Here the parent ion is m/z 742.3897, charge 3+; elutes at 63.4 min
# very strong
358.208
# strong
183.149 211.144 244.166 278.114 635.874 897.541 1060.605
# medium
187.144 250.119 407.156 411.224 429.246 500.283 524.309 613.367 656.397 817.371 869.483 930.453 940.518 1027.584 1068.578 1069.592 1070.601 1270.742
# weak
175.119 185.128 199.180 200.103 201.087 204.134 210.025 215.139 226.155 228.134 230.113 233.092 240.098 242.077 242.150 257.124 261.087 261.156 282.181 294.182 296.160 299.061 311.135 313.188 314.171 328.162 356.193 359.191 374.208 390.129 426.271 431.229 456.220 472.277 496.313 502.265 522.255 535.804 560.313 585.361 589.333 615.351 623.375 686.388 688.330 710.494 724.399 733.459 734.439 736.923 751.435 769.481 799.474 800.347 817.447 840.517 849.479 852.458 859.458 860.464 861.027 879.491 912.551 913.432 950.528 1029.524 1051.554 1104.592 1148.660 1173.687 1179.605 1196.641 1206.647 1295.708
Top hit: NYEPLAEIVQQAQQIAAPGGK (99%)
Theoretical neutral mass: 2224.1488 Da; Mass error: -0.7 ppm; Share of listed intensity explained: 44%; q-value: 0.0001; Neutral mass: 2224.147 Da
What each peak is: 204.134 y(2), 261.156 y(3), 358.208 y(4), 429.246 y(5), 500.283 y(6), 613.367 y(7), 869.483 y(9), 940.518 y(10), 1068.578 y(11), 1196.641 y(12), 1295.708 y(13), 278.114 b(2), 407.156 b(3), 688.330 b(6), 817.371 b(7), 930.453 b(8), 1029.524 b(9), 724.399 y(8)-NH3, 852.458 y(9)-NH3, 1051.554 y(11)-NH3, 1179.605 y(12)-NH3, 261.087 b(2)-NH3, 390.129 b(3)-NH3, 800.347 b(7)-NH3, 913.432 b(8)-NH3, 250.119 a(2), 282.181 int(PLA), 296.160 int(LAE-H2O), 313.188 int(QIA), 314.171 int(LAE), 328.162 int(QQA), 356.193 int(VQQ), 411.224 int(EPLA), 456.220 int(QQAQ), 524.309 int(PLAEI), 623.375 int(PLAEIV)

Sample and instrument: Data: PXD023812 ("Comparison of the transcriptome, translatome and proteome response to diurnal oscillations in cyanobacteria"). Biological source: Synechocystis sp. PCC 6803 substr. GT-I. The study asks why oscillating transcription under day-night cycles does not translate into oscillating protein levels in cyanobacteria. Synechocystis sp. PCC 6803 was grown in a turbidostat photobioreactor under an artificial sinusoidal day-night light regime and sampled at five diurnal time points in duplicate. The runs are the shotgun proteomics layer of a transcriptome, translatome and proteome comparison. Recorded for this sample: strain: PCC 6803 substrain GT-I; material: cells; medium: BG-11; setting: turbidostat photobioreactor, artificial day-night light regime, 7% CO2. Protease: trypsin. MS/MS on Q Exactive HF, fragmentation by HCD.